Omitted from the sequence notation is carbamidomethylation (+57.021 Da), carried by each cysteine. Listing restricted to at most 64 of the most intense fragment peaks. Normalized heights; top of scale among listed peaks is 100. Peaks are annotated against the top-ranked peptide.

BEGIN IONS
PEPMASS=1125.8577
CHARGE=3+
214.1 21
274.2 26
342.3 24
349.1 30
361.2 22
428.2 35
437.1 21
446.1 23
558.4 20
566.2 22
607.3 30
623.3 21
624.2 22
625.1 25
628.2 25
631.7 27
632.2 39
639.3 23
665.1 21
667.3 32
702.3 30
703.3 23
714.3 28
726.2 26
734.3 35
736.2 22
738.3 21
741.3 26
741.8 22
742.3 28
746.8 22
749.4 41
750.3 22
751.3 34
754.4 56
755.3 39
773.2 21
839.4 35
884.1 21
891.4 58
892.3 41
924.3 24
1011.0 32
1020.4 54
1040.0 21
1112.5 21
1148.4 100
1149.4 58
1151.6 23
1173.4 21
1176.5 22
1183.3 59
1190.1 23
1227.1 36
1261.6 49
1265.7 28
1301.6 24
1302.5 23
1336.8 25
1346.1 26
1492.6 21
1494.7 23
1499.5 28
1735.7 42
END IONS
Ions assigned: 274.2 is y2, 437.1 is y3, 566.2 is y4, 667.3 is y5, 754.4 is y6, 891.4 is y7, 1020.4 is y8, 1148.4 is y9, 1261.6 is y10, 1492.6 is y12, 746.8 is y12 2+, 839.4 is y22 3+, 349.1 is b3, 446.1 is b4, 1499.5 is b14, 736.2 is y6-H2O, 428.2 is b4-H2O, 1346.1 is b25-H2O 2+, 1301.6 is b12 or y23 2+, 892.3 is y7 M+1, 1149.4 is y9 M+1
Peptide: TCSPIQSSHSSEVVAALEACIQEHSTEYVR (good)
Modified residues: only the fixed ones
Monoisotopic mass: 3374.5507 Da
Precursor mass error: +0.2 ppm
Cleavages seen: 14 of 29
Source protein: Carboxysome assembly protein CcmM (Tery_3849, Q10XY3)
Protein's organism: Trichodesmium erythraeum

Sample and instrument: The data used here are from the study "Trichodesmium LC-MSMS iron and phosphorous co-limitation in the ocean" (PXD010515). Organism(s): Trichodesmium erythraeum IMS101. Protease: trypsin. Recorded on Orbitrap Fusion. Expect fragment mass errors of up to 0.5 m/z.